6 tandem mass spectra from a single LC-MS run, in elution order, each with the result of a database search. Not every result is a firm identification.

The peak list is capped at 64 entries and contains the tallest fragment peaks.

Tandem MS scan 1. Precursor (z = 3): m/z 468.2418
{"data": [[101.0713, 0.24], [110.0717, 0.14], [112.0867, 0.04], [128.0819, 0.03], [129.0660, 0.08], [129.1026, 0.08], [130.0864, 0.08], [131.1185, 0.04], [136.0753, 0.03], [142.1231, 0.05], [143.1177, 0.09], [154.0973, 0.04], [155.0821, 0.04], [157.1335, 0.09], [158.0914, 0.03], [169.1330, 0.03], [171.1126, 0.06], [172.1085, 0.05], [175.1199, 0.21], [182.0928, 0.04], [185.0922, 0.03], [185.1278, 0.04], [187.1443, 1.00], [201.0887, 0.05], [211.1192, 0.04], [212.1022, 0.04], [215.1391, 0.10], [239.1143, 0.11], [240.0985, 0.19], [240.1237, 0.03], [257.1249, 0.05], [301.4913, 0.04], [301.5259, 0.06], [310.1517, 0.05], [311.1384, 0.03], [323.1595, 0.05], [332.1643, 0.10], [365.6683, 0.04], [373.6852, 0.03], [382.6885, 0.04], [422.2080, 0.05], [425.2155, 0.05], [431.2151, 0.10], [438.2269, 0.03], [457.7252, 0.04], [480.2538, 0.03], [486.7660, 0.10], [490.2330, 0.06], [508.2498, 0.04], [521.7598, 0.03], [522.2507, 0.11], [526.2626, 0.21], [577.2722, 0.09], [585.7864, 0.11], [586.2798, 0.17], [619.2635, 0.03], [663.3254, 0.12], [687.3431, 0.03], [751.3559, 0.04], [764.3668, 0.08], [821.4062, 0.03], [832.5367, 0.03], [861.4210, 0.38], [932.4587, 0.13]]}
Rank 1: TLQQAPTHTSYR
Probability correct: 99%
Calculated monoisotopic mass: 1401.7001 Da
Cleavages seen: 8 of 11
Peak assignments: a2 = 187.1443 | y7 = 861.4210 | Imm-Q = 101.0713 | y1 = 175.1199 | y4 = 526.2626 | y10-NH3++ = 586.2798 | Imm-H = 110.0717 | y8 = 932.4587 | y5 = 663.3254 | int. TH = 239.1143 | y9-NH3++ = 522.2507 | y10-H2O++ = 585.7864 | y7++ = 431.2151 | y5++ = 332.1643 | b2 = 215.1391 | y6 = 764.3668 | y5-H2O++ = 323.1595 | y3 = 425.2155 | int. QQ = 257.1249 | y7-H2O++ = 422.2080 | y8-H2O++ = 457.7252 | int. TH-CO = 211.1192 | y4-H2O = 508.2498 | y6++ = 382.6885 | Imm-R-NH3 = 112.0867 | y6-H2O++ = 373.6852 | Imm-Y = 136.0753 | y9-H2O++ = 521.7598 | y1-NH3 = 158.0914

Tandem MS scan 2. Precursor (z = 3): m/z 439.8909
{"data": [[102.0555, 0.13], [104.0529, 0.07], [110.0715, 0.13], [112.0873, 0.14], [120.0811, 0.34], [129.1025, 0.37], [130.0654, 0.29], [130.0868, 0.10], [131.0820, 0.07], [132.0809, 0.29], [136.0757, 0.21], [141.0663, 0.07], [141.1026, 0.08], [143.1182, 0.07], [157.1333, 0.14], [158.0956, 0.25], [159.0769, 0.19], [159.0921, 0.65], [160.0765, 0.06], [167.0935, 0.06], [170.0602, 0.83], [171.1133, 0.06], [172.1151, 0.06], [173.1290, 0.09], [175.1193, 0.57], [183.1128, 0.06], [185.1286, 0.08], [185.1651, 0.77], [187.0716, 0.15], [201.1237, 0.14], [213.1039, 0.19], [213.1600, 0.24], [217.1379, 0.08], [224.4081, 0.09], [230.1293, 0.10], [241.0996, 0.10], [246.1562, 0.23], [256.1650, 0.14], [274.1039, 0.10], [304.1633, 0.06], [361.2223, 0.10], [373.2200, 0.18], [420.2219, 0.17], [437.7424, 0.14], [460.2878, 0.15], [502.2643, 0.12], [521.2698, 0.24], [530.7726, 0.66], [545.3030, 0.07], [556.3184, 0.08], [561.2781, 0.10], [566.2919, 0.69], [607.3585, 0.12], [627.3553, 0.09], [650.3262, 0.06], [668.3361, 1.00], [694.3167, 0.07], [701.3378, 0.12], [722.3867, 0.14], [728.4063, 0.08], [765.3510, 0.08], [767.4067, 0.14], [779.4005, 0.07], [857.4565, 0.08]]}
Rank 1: WAGEETALRER
Probability correct: 99%
Calculated monoisotopic mass: 1316.6473 Da
Cleavages seen: 7 of 10
Peak assignments: y10++ = 566.2919 | y9++ = 530.7726 | Imm-W = 159.0921 | y1 = 175.1193 | y6++ = 373.2200 | y7++ = 437.7424 | Imm-R-NH3 = 112.0873 | Imm-E = 102.0555 | y8++ = 502.2643 | a2 = 230.1293 | y5-NH3 = 627.3553 | y6-NH3 = 728.4063 | y4-NH3 = 556.3184 | y7-NH3 = 857.4565 | y2 = 304.1633

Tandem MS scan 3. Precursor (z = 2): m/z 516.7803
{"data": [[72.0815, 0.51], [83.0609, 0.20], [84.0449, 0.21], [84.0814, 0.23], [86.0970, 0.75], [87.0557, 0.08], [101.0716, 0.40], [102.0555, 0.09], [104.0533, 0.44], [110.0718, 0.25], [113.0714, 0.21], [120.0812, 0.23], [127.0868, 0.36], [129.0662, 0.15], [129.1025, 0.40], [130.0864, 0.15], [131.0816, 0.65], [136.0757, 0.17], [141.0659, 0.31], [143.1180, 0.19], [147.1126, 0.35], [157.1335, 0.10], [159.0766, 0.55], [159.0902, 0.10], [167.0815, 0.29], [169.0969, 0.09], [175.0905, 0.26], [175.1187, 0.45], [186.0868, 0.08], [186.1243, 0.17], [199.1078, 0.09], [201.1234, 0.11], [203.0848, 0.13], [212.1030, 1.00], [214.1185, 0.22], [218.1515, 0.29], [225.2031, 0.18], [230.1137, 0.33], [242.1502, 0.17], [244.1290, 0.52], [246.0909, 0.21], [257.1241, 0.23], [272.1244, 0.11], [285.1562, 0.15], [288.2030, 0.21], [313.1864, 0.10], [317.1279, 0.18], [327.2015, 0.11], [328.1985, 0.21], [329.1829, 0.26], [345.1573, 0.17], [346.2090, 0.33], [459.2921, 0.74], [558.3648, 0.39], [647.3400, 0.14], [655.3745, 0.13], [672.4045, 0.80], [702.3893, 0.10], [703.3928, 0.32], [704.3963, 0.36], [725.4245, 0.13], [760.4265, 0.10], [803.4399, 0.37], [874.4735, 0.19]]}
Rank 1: ASAMNVLQAK
Probability correct: 99%
Calculated monoisotopic mass: 1031.5434 Da
Cleavages seen: 8 of 9
Peak assignments: b3-H2O = 212.1030 | y6 = 672.4045 | Imm-L/I = 86.0970 | y4 = 459.2921 | a2 = 131.0816 | b2 = 159.0766 | Imm-V = 72.0815 | Imm-M = 104.0533 | Imm-Q = 101.0716 | y1-H2O = 129.1025 | y5 = 558.3648 | y7 = 803.4399 | y1 = 147.1126 | y3 = 346.2090 | b3 = 230.1137 | b2-H2O = 141.0659 | y2 = 218.1515 | int. AM-CO = 175.0905 | y3-NH3 = 329.1829 | Imm-K-NH3 = 84.0814 | int. NV = 214.1185 | Imm-Q-NH3 = 84.0449 | y3-H2O = 328.1985 | int. MN = 246.0909 | y8 = 874.4735 | int. AMN = 317.1279 | int. NV-CO = 186.1243 | int. MNV = 345.1573 | int. LQ = 242.1502 | y1-NH3 = 130.0864 | y6-NH3 = 655.3745 | int. AM = 203.0848 | y2-NH3 = 201.1234 | int. NVL = 327.2015 | int. LQA = 313.1864 | Imm-N = 87.0557

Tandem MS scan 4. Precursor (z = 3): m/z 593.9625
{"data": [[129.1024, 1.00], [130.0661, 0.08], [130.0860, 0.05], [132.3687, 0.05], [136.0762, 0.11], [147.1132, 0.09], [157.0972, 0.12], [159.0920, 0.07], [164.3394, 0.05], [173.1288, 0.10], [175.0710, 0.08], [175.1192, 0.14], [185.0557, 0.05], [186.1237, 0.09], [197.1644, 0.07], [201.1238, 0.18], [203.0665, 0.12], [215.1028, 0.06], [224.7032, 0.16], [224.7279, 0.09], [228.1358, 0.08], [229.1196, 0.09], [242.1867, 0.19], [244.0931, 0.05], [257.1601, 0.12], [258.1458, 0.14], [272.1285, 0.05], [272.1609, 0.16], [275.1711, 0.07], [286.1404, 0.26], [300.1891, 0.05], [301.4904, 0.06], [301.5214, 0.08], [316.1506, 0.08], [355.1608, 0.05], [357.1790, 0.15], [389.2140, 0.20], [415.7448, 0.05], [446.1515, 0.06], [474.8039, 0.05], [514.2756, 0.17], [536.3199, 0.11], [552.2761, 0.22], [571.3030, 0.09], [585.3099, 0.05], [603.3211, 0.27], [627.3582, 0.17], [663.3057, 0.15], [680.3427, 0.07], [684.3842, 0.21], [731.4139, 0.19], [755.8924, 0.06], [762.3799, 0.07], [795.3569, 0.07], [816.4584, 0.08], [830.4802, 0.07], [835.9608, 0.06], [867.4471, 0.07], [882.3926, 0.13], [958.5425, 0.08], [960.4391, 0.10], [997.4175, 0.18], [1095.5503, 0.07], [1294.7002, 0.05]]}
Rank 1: AGKWAIGVDSDQYNQK
Probability correct: 99%
Calculated monoisotopic mass: 1778.8588 Da
Cleavages seen: 12 of 15
Peak assignments: y1-H2O = 129.1024 | y4 = 552.2761 | b7 = 684.3842 | y3 = 389.2140 | y8 = 997.4175 | b5 = 514.2756 | b6 = 627.3582 | y5-NH3 = 663.3057 | y2-NH3 = 258.1458 | y7 = 882.3926 | b3 = 257.1601 | Imm-Y = 136.0762 | y1 = 147.1132 | y2 = 275.1711 | y5 = 680.3427 | y6 = 795.3569 | Imm-W = 159.0920 | int. DSDQ = 446.1515 | y1-NH3 = 130.0860

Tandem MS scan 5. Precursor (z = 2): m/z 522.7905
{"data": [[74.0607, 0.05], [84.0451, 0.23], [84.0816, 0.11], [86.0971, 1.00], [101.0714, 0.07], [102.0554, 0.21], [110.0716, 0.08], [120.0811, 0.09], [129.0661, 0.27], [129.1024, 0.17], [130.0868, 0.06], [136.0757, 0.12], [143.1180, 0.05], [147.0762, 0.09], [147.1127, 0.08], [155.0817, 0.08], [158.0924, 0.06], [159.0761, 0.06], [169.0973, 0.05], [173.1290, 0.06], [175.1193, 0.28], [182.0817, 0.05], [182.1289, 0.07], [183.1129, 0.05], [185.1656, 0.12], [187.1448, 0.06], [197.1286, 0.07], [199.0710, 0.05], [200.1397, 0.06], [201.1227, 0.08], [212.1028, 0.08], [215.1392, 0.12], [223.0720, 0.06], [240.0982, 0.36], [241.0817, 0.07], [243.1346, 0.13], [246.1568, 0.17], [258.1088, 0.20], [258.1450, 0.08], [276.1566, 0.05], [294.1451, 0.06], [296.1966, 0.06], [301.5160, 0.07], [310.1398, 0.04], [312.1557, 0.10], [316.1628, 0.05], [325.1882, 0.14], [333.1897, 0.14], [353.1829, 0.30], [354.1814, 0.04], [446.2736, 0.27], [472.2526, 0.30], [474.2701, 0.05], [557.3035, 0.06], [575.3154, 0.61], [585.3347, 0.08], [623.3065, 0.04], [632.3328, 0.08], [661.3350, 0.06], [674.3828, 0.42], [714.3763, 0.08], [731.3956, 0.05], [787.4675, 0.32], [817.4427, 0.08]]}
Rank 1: EQLVELSAR
Probability correct: 80%
Alternative assignments: EQLVEISAR (prob. 15%)
The sequence fits with Ile and with Leu.
Peak assignments for the first candidate: Imm-L/I = 86.0971 | y5 = 575.3154 | y6 = 674.3828 | b2-H2O = 240.0982 | y7 = 787.4675 | b3-H2O = 353.1829 | y1 = 175.1193 | y4 = 446.2736 | Imm-E-H2O = 84.0451 | a1 = 102.0554 | b2 = 258.1088 | y2 = 246.1568 | y3 = 333.1897 | int. EL = 243.1346 | int. EL-CO = 215.1392 | int. LS = 201.1227 | b2-NH3 = 241.0817 | Imm-Q = 101.0714 | y5-H2O = 557.3035 | y1-NH3 = 158.0924 | int. LS-CO = 173.1290 | int. SA = 159.0761 | y3-NH3 = 316.1628 | int. LS-H2O = 183.1129

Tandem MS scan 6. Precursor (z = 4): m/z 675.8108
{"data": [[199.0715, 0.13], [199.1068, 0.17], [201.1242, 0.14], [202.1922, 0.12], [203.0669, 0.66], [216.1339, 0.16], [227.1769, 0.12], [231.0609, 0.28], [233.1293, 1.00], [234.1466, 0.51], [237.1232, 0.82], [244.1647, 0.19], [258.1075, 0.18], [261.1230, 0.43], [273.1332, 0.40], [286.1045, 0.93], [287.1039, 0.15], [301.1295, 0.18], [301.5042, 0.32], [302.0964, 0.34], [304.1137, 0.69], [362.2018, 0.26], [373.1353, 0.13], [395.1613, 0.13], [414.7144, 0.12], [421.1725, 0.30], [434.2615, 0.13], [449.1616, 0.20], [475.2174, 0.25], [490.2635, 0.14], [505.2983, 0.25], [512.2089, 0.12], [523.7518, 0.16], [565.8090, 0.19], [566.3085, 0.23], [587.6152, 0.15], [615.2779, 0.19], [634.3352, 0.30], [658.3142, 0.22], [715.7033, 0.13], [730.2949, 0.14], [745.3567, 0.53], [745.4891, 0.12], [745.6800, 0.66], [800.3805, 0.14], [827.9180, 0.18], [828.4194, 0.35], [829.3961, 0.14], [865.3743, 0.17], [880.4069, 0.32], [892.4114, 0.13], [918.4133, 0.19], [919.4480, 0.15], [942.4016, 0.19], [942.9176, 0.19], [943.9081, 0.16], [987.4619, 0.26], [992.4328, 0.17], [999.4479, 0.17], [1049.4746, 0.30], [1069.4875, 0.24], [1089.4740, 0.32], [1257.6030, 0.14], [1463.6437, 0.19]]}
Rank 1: SDTYPYVDVREDDVSMGHEATVSK
Probability correct: 90%
Calculated monoisotopic mass: 2699.2021 Da
Cleavages seen: 11 of 23
Peak assignments: b3-H2O = 286.1045 | b3 = 304.1137 | b2 = 203.0669 | y20+++ = 745.3567 | y2 = 234.1466 | y8 = 828.4194 | y16++ = 880.4069 | b19-H2O++ = 1089.4740 | y6 = 634.3352 | y18++ = 987.4619 | y5 = 505.2983 | int. PYVD = 475.2174 | b4-H2O = 449.1616 | y2-H2O = 216.1339 | y10++ = 523.7518 | y4 = 434.2615 | y8++ = 414.7144

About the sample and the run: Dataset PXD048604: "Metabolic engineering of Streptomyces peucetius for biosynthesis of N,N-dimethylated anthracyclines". The sample originates from Streptomyces peucetius subsp. caesius. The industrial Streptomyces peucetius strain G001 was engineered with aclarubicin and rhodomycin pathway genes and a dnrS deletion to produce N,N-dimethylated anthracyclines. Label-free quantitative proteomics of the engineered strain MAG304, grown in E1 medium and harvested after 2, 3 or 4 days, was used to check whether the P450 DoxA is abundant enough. Proteins were digested with trypsin. Data were collected with HCD fragmentation on Q Exactive HF.